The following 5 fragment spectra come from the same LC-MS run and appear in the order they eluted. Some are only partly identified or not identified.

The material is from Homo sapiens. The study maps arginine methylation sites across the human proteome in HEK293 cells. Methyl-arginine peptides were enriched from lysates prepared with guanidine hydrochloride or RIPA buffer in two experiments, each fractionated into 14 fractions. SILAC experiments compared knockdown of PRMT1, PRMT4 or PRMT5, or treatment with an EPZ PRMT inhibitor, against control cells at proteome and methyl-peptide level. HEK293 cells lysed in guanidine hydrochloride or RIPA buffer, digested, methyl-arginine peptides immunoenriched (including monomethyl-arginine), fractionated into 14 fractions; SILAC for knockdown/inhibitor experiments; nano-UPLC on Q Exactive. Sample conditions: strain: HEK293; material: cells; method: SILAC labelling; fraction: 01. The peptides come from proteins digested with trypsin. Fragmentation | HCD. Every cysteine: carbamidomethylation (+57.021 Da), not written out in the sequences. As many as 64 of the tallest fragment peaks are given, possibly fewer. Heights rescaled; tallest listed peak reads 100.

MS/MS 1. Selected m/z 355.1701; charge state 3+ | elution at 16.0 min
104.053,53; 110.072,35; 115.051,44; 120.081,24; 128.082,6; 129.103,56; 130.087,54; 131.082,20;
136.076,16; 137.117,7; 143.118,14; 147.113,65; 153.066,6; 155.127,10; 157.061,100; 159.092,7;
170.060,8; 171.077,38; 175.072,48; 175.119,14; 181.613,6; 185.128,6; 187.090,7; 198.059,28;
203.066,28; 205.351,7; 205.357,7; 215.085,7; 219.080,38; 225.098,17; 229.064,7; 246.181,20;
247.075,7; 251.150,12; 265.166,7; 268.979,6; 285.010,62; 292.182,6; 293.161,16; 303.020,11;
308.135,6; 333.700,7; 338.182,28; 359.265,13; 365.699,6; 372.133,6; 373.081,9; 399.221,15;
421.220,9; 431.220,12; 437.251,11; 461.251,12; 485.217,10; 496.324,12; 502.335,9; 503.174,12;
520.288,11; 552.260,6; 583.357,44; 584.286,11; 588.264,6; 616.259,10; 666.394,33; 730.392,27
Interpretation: SDMM[Oxidation]SHLVK
Assignment confidence: confident, 99%
Elemental formula: C43H74N12O15S2 | Precursor error: +4.4 ppm | Backbone bonds with an ion: 7 of 8 | Species: Homo sapiens | Measured neutral mass: 1062.488 Da | Residues the ladder does not order: S1-D2
Annotated peaks:
104.053,53 (imm M); 110.072,35 (imm H); 115.051,44 (unknown); 120.081,24 (unknown); 128.082,6 (unknown); 129.103,56 (y1-18); 130.087,54 (y1-17); 131.082,20 (unknown);
136.076,16 (unknown); 137.117,7 (unknown); 143.118,14 (unknown); 147.113,65 (y1); 153.066,6 (unknown); 155.127,10 (unknown); 157.061,100 (unknown); 159.092,7 (unknown);
170.060,8 (unknown); 171.077,38 (unknown); 175.072,48 (a2); 175.119,14 (unknown); 181.613,6 (unknown); 185.128,6 (unknown); 187.090,7 (unknown); 198.059,28 (unknown);
203.066,28 (b2); 205.351,7 (unknown); 205.357,7 (unknown); 215.085,7 (unknown); 219.080,38 (unknown); 225.098,17 (unknown); 229.064,7 (unknown); 246.181,20 (y2);
247.075,7 (unknown); 251.150,12 (unknown); 265.166,7 (unknown); 268.979,6 (unknown); 285.010,62 (unknown); 292.182,6 (y5^2); 293.161,16 (unknown); 303.020,11 (unknown);
308.135,6 (unknown); 333.700,7 (y6-64^2); 338.182,28 (SHL internal); 359.265,13 (y3); 365.699,6 (y6^2); 372.133,6 (M[Oxidation]SH internal); 373.081,9 (unknown); 399.221,15 (y7-64^2);
421.220,9 (unknown); 431.220,12 (y7^2); 437.251,11 (SHLV internal); 461.251,12 (unknown); 485.217,10 (M[Oxidation]SHL internal); 496.324,12 (y4); 502.335,9 (unknown); 503.174,12 (MM[Oxidation]SH internal);
520.288,11 (unknown); 552.260,6 (unknown); 583.357,44 (y5); 584.286,11 (unknown); 588.264,6 (unknown); 616.259,10 (unknown); 666.394,33 (y6-64); 730.392,27 (y6)

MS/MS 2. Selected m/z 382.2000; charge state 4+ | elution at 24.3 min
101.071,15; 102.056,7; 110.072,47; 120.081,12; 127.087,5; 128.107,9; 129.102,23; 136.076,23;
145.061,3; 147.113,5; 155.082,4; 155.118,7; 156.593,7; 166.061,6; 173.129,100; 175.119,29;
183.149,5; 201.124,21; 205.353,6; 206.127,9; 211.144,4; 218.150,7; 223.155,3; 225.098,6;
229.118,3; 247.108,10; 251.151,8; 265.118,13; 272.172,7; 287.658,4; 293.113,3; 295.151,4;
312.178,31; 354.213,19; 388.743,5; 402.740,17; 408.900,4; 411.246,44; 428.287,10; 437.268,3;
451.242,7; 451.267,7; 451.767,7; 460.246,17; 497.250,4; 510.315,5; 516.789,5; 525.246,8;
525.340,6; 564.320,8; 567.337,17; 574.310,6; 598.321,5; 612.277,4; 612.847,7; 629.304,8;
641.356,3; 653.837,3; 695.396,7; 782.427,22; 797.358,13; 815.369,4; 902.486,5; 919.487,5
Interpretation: TVEYLHSQGVVHR as its M+1 isotope
Assignment confidence: probable, 90%
Elemental formula: C67H105N21O20 | Backbone bonds with an ion: 11 of 12 | Species: Homo sapiens | Measured neutral mass: 1524.771 Da (M+1 peak) | Residues the ladder does not order: T1-V2
Annotated peaks:
101.071,15 (imm Q); 102.056,7 (imm E); 110.072,47 (imm H); 120.081,12 (unknown); 127.087,5 (unknown); 128.107,9 (unknown); 129.102,23 (unknown); 136.076,23 (imm Y);
145.061,3 (unknown); 147.113,5 (unknown); 155.082,4 (unknown); 155.118,7 (unknown); 156.593,7 (y2^2); 166.061,6 (unknown); 173.129,100 (a2); 175.119,29 (y1);
183.149,5 (unknown); 201.124,21 (b2); 205.353,6 (unknown); 206.127,9 (y3^2); 211.144,4 (unknown); 218.150,7 (unknown); 223.155,3 (LH-28 internal); 225.098,6 (HS internal);
229.118,3 (VE internal); 247.108,10 (unknown); 251.151,8 (LH internal); 265.118,13 (EY-28 internal); 272.172,7 (unknown); 287.658,4 (unknown); 293.113,3 (EY internal); 295.151,4 (y2-17);
312.178,31 (y2); 354.213,19 (unknown); 388.743,5 (unknown); 402.740,17 (unknown); 408.900,4 (unknown); 411.246,44 (y3); 428.287,10 (unknown); 437.268,3 (unknown);
451.242,7 (y8-18^2); 451.267,7 (unknown); 451.767,7 (unknown); 460.246,17 (y8^2); 497.250,4 (unknown); 510.315,5 (y4); 516.789,5 (y9^2); 525.246,8 (unknown);
525.340,6 (unknown); 564.320,8 (unknown); 567.337,17 (y5); 574.310,6 (unknown); 598.321,5 (y10^2); 612.277,4 (unknown); 612.847,7 (unknown); 629.304,8 (unknown);
641.356,3 (unknown); 653.837,3 (y11-18^2); 695.396,7 (y6); 782.427,22 (y7); 797.358,13 (unknown); 815.369,4 (unknown); 902.486,5 (unknown); 919.487,5 (y8)

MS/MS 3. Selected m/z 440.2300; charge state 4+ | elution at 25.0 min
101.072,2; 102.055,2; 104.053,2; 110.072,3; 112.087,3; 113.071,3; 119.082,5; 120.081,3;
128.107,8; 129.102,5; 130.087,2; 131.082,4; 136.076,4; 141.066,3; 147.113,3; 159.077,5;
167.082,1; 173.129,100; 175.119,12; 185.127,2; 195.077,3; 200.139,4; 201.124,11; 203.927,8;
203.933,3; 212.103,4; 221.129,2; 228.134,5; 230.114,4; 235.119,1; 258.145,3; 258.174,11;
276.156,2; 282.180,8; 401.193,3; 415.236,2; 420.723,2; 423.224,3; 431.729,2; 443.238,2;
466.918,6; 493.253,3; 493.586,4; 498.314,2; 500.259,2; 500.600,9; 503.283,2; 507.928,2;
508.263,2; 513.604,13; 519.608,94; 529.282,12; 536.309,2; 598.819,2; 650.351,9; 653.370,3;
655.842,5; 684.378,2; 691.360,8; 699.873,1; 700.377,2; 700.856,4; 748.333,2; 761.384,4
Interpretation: SIGTANRPMGAGEALRR as its M+1 isotope
Assignment confidence: likely, 65%
Lower-ranked matches: SIGTAN[Deamidated]RPMGAGEALRR [unlikely, 25%]
The 1 Da shift has two readings: isotope or deamidation.
Species: Homo sapiens | Measured neutral mass: 1756.891 Da (M+1 peak)
Annotated peaks under the best match:
101.072,2 (unknown); 102.055,2 (imm E); 104.053,2 (imm M); 110.072,3 (unknown); 112.087,3 (imm R-17); 113.071,3 (unknown); 119.082,5 (unknown); 120.081,3 (unknown);
128.107,8 (unknown); 129.102,5 (unknown); 130.087,2 (unknown); 131.082,4 (GT-28 internal); 136.076,4 (unknown); 141.066,3 (GT-18 internal); 147.113,3 (unknown); 159.077,5 (GT internal);
167.082,1 (unknown); 173.129,100 (a2); 175.119,12 (y1); 185.127,2 (AL internal); 195.077,3 (unknown); 200.139,4 (unknown); 201.124,11 (b2); 203.927,8 (unknown);
203.933,3 (unknown); 212.103,4 (GTA-18 internal); 221.129,2 (unknown); 228.134,5 (unknown); 230.114,4 (GTA internal); 235.119,1 (unknown); 258.145,3 (b3); 258.174,11 (y4^2);
276.156,2 (unknown); 282.180,8 (unknown); 401.193,3 (unknown); 415.236,2 (y8^2); 420.723,2 (unknown); 423.224,3 (unknown); 431.729,2 (unknown); 443.238,2 (y12^3);
466.918,6 (y13^3); 493.253,3 (b10^2); 493.586,4 (unknown); 498.314,2 (y4-17); 500.259,2 (unknown); 500.600,9 (y14^3); 503.283,2 (unknown); 507.928,2 (unknown);
508.263,2 (unknown); 513.604,13 (unknown); 519.608,94 (y15^3); 529.282,12 (y10^2); 536.309,2 (unknown); 598.819,2 (y11-17^2); 650.351,9 (unknown); 653.370,3 (unknown);
655.842,5 (y12-17^2); 684.378,2 (y6-17); 691.360,8 (y13-17^2); 699.873,1 (y13^2); 700.377,2 (b7); 700.856,4 (unknown); 748.333,2 (unknown); 761.384,4 (unknown)

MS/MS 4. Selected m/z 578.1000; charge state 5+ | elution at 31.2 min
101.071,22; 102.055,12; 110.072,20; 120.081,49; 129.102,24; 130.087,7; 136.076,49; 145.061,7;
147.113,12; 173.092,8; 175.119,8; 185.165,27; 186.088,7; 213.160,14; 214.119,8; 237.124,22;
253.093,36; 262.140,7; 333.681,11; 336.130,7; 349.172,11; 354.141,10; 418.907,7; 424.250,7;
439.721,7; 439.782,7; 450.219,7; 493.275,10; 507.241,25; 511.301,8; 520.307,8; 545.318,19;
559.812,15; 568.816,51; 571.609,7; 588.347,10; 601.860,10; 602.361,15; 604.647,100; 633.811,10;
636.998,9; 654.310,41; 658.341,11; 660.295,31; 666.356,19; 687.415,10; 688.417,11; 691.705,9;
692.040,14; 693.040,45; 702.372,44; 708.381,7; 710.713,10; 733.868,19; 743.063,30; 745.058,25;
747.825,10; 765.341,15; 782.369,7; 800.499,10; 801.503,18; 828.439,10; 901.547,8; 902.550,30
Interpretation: TDRGTEPGPIRPSHRPGPPVQFGTSDK
Assignment confidence: probable, 90%
Elemental formula: C124H196N40O40 | Precursor error: +3.6 ppm | Backbone bonds with an ion: 12 of 26 | Species: Homo sapiens | Measured neutral mass: 2885.464 Da | Residues the ladder does not order: T1-E6, P9-G17, P19-V20
Annotated peaks:
101.071,22 (imm Q); 102.055,12 (imm E); 110.072,20 (imm H); 120.081,49 (imm F); 129.102,24 (y1-18); 130.087,7 (y1-17); 136.076,49 (unknown); 145.061,7 (unknown);
147.113,12 (y1); 173.092,8 (unknown); 175.119,8 (unknown); 185.165,27 (unknown); 186.088,7 (unknown); 213.160,14 (unknown); 214.119,8 (unknown); 237.124,22 (unknown);
253.093,36 (unknown); 262.140,7 (y2); 333.681,11 (unknown); 336.130,7 (unknown); 349.172,11 (y3); 354.141,10 (unknown); 418.907,7 (unknown); 424.250,7 (unknown);
439.721,7 (unknown); 439.782,7 (unknown); 450.219,7 (y4); 493.275,10 (unknown); 507.241,25 (y5); 511.301,8 (unknown); 520.307,8 (unknown); 545.318,19 (unknown);
559.812,15 (unknown); 568.816,51 (unknown); 571.609,7 (unknown); 588.347,10 (unknown); 601.860,10 (unknown); 602.361,15 (unknown); 604.647,100 (b17^3); 633.811,10 (unknown);
636.998,9 (b18^3); 654.310,41 (y6); 658.341,11 (unknown); 660.295,31 (b6); 666.356,19 (unknown); 687.415,10 (unknown); 688.417,11 (unknown); 691.705,9 (y19^3);
692.040,14 (y19^3+i); 693.040,45 (unknown); 702.372,44 (b20^3); 708.381,7 (unknown); 710.713,10 (y20^3); 733.868,19 (unknown); 743.063,30 (y21^3); 745.058,25 (b21^3);
747.825,10 (unknown); 765.341,15 (y7-17); 782.369,7 (y7); 800.499,10 (unknown); 801.503,18 (unknown); 828.439,10 (unknown); 901.547,8 (unknown); 902.550,30 (unknown)

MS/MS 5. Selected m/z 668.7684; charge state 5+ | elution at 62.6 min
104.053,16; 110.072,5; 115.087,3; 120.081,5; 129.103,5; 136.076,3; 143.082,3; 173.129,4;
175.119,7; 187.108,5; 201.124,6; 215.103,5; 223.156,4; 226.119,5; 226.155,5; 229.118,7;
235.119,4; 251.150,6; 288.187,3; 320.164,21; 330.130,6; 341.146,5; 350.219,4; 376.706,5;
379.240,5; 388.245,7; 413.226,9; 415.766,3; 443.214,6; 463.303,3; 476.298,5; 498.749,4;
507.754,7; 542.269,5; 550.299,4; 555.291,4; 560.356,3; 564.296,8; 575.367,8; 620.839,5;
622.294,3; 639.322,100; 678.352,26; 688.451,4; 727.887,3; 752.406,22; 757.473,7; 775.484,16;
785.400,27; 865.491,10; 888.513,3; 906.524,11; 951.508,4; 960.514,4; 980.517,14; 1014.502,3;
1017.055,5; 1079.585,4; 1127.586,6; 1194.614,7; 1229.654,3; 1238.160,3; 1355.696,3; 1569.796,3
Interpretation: KPHIVISMPQDFRPVSSIIDVDILPETHR
Assignment confidence: confident, 99%
Elemental formula: C150H243N41O43S | Precursor error: +7.4 ppm | Backbone bonds with an ion: 17 of 28 | Species: Homo sapiens | Measured neutral mass: 3338.806 Da | Residues the ladder does not order: K1-P2, H3-I4, P9-S17, T27-H28
Annotated peaks:
104.053,16 (imm M); 110.072,5 (imm H); 115.087,3 (unknown); 120.081,5 (imm F); 129.103,5 (unknown); 136.076,3 (unknown); 143.082,3 (unknown); 173.129,4 (IS-28 internal);
175.119,7 (y1); 187.108,5 (VS internal); 201.124,6 (IS internal); 215.103,5 (DV internal); 223.156,4 (HI-28 internal); 226.119,5 (PQ internal); 226.155,5 (b2); 229.118,7 (ID internal);
235.119,4 (PH internal); 251.150,6 (HI internal); 288.187,3 (b5^2); 320.164,21 (y5^2); 330.130,6 (DVD internal); 341.146,5 (PQD internal); 350.219,4 (HIV internal); 376.706,5 (y6^2);
379.240,5 (b7-18^2); 388.245,7 (b7^2); 413.226,9 (y3); 415.766,3 (unknown); 443.214,6 (IDVD internal); 463.303,3 (HIVI internal); 476.298,5 (b4); 498.749,4 (unknown);
507.754,7 (unknown); 542.269,5 (y4); 550.299,4 (unknown); 555.291,4 (unknown); 560.356,3 (PHIVI internal); 564.296,8 (unknown); 575.367,8 (b5); 620.839,5 (unknown);
622.294,3 (y5-17); 639.322,100 (y5); 678.352,26 (unknown); 688.451,4 (b6); 727.887,3 (unknown); 752.406,22 (y6); 757.473,7 (b7-18); 775.484,16 (b7);
785.400,27 (unknown); 865.491,10 (y7); 888.513,3 (b8-18); 906.524,11 (b8); 951.508,4 (b17-18^2); 960.514,4 (b17^2); 980.517,14 (y8); 1014.502,3 (unknown);
1017.055,5 (b18^2); 1079.585,4 (y9); 1127.586,6 (unknown); 1194.614,7 (y10); 1229.654,3 (unknown); 1238.160,3 (b22^2); 1355.696,3 (unknown); 1569.796,3 (unknown)